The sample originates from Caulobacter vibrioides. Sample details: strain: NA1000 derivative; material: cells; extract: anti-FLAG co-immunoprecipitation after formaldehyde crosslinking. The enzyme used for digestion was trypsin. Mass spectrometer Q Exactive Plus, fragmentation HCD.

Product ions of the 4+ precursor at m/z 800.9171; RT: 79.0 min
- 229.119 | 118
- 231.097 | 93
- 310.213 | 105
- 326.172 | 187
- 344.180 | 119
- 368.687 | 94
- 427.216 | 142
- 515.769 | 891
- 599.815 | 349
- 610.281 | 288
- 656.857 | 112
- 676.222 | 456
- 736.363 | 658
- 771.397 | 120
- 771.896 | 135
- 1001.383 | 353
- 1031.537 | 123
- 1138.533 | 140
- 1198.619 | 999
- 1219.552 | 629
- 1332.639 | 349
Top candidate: LDADFDRTVADIITLTEIPAPPFKEEQR, probability 0.60 / another sequence or form, probability 0.40
Precursor neutral mass: 3199.639 Da
Identified fragments: {"229.119": "b2", "231.097": "int TE", "344.180": "y8+++", "515.769": "y8++", "599.815": "y10++", "610.281": "b11++", "771.397": "y13++", "771.896": "y13++ iso1", "1198.619": "y10", "1219.552": "b11", "1332.639": "b12"}